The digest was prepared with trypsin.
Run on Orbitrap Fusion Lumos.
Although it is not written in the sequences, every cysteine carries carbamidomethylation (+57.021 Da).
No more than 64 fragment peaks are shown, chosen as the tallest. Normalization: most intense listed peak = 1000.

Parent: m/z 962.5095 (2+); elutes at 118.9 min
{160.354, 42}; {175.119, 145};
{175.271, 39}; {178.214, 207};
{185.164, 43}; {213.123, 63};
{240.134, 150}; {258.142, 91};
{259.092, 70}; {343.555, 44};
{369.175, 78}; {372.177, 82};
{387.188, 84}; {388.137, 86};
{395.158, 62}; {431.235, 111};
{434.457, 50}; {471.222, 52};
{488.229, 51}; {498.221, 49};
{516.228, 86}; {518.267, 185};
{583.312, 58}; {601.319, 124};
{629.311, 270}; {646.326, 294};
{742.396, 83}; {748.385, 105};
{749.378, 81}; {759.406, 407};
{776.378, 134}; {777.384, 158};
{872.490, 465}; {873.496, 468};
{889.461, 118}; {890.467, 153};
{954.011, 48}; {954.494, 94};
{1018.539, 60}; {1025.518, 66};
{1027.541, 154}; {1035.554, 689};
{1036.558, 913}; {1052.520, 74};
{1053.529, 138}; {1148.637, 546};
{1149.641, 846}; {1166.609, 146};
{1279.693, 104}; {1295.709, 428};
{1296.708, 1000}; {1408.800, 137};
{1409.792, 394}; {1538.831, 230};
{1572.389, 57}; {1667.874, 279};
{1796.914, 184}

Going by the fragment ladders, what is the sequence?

Neutral precursor mass: 1923.004 Da, from m/z 962.5095 at charge 2+.

The y series is read from the C-terminus and starts from water plus a proton (19.018):
y1 175.119: +156.101 = R
y 431.235: +256.116 = perhaps Q + Q
y 518.267: +87.032 = S
y 646.326: +128.059 = Q
y 759.406: +113.080 = L/I
y 872.490: +113.084 = L/I
y 1035.554: +163.064 = Y
y 1148.637: +113.083 = L/I
y 1295.709: +147.072 = F
y 1408.800: +113.091 = L/I
Delta mass, final y ion to intact peptide (MH+): 515.21 = residues left unassigned

Beginning at a proton (1.007), read the b ions from the N-terminus:
b2 258.142: +257.135 = a gap that could be A + W, or E + K, or R + T
b3 387.188: +129.046 = E
b4 516.228: +129.040 = E
b5 629.311: +113.083 = L/I
b6 776.378: +147.067 = F
b7 889.461: +113.083 = L/I
b8 1052.520: +163.059 = Y

Putting the steps together: <gap 257.135>EELFLYLLQS<gap 256.116>R. This is not a full sequence. Read L as L or I.

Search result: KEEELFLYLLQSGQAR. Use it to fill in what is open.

257.135: KE, 257.138 by calculation
256.116: GQA, 256.117 by calculation
Total: 1923.010 Da calculated, 1923.004 Da from the precursor.

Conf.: high
Fragment assignments: 175.119 -> y1, 240.134 -> b2-H2O, 258.142 -> b2, 259.092 -> EE internal, 369.175 -> b3-H2O, 372.177 -> EEL internal, 387.188 -> b3, 388.137 -> EEE internal, 431.235 -> y4, 498.221 -> b4-H2O, 516.228 -> b4, 518.267 -> y5, 583.312 -> b9++, 601.319 -> a5, 629.311 -> b5, 646.326 -> y6, 748.385 -> a6, 759.406 -> y7, 776.378 -> b6, 872.490 -> y8, 873.496 -> y8 iso1, 889.461 -> b7, 1018.539 -> y9-NH3, 1035.554 -> y9, 1052.520 -> b8, 1148.637 -> y10, 1295.709 -> y11, 1408.800 -> y12